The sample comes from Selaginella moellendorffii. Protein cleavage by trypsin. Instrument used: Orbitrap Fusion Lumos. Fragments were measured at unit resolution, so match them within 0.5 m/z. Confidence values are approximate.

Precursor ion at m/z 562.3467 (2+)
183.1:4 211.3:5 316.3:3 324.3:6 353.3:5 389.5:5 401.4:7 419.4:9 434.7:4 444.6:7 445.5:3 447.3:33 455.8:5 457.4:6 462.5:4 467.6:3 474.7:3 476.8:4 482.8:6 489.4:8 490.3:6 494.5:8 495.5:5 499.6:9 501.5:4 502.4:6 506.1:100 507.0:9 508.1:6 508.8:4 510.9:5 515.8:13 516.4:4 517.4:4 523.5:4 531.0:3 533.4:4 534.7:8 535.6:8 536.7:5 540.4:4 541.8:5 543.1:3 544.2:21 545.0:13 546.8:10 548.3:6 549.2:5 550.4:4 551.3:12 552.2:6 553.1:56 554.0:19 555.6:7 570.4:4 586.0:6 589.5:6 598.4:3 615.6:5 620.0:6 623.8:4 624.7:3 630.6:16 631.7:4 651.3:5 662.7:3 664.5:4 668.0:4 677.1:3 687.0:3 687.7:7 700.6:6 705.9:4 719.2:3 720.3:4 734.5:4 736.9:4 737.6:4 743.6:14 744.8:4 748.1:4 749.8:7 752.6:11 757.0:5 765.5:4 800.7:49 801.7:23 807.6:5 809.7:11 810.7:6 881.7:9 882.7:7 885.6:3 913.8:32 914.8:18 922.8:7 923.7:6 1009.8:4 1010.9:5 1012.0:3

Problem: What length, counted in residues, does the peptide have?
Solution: Its length is 10 residues.

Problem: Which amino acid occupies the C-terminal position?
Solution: It is arginine (R).

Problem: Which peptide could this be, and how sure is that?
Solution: LPIGLENVIR (near certain)

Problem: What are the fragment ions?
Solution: b2 at 211.3; b5 at 494.5; y4 at 501.5; y9^2 at 506.1; precursor-H2O^2 at 553.1; y5 at 630.6; y5 iso1 at 631.7; b7 at 737.6; y6 at 743.6; y7 at 800.7; y7 iso1 at 801.7; y8 at 913.8; y8 iso1 at 914.8